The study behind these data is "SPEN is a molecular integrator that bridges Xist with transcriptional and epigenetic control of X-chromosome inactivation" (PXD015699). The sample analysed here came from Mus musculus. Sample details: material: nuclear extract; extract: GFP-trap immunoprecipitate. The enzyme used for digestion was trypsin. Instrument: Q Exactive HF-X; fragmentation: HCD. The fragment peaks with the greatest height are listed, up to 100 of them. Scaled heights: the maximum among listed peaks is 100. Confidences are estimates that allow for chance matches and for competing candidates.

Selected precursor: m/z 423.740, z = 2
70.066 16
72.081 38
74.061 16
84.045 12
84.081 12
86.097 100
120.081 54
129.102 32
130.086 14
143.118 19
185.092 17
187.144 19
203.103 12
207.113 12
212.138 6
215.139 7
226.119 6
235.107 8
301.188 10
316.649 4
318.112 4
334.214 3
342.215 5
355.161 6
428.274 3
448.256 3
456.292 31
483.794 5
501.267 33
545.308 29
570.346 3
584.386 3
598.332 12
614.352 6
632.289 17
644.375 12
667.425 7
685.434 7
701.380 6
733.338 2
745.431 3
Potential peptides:
1) TTVPFGPK	high, 99%
Mods: none
Chemical formula: C40H63N9O11
Theoretical neutral mass: 845.4647 Da
Matched intensity: 44%
Backbone bonds with an ion: 5 of 7
Order taken from the database: G6-K8
Fragment matches:
m/z 301.19: y3+ +GPK
m/z 448.26: y4+ +F
m/z 545.31: y5+ +P
m/z 644.38: y6+ +V
m/z 745.43: y7+ +T
m/z 203.10: b2+ +TT
m/z 129.10: y1-H2O+
m/z 130.09: y1-NH3+
m/z 185.09: b2-H2O+
m/z 74.06: a1+
m/z 70.07: Imm-P
m/z 72.08: Imm-V
m/z 84.08: Imm-K-NH3
m/z 120.08: Imm-F
Likely co-fragmented peptide: VLRDNIQGITKPAIR [z=4] - y4+ 456.29, y5+ 584.39, b5+ 598.33, y6+ 685.43